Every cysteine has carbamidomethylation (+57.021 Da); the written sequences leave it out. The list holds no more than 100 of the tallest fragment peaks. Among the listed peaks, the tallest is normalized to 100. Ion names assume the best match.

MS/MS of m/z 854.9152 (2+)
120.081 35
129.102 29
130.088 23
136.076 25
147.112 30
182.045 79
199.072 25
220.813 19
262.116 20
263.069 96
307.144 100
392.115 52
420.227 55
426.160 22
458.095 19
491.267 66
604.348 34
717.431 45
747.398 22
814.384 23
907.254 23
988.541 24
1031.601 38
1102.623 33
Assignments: 147.112 [y1 +K] | 307.144 [y2 +C] | 420.227 [y3 +L] | 491.267 [y4 +A] | 604.348 [y5 +L] | 717.431 [y6 +L] | 1031.601 [y9 +NSI] | 1102.623 [y10 +A] | 263.069 [b2 +DM(ox)] | 392.115 [b3 +E] | 129.102 [y1-18] | 130.088 [y1-17] | 199.072 [b2-64]
Call: DM(ox)ESQANSILLALCK
Posterior probability: 0.99
Could also be: n/a
Chemical formula: C70H121N19O26S2
Monoisotopic mass: 1707.8172 Da
Precursor error: -0.8 ppm
Cleavages seen: 10 of 14
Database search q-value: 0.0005
Taxon: Anncaliia algerae
Precursor neutral mass: 1707.816 Da

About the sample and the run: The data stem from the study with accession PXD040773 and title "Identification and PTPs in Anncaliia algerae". organism=Anncaliia algerae. The study sought new polar tube proteins of the microsporidian Anncaliia algerae. Polar tubes were purified from germinated spores, and their proteins were extracted in three ways (total extract, SDS extract, and sequential SDS then DTT extract) and identified by LC-MS/MS. Spores germinated 2 h at 20 °C; polar tubes sonicated and purified by centrifugation; proteins extracted (total SDS/DTT, SDS, or sequential SDS then DTT), trypsin digested; nano-LC C18, Q Exactive HF-X, data-dependent acquisition, Mascot search. Conditions of this sample: material: purified polar tubes from germinated spores; extract: sequential extract: 2.5% SDS, then 2.5% SDS with 100 mM DTT. Enzyme used for proteolysis: trypsin. Frag. method: HCD.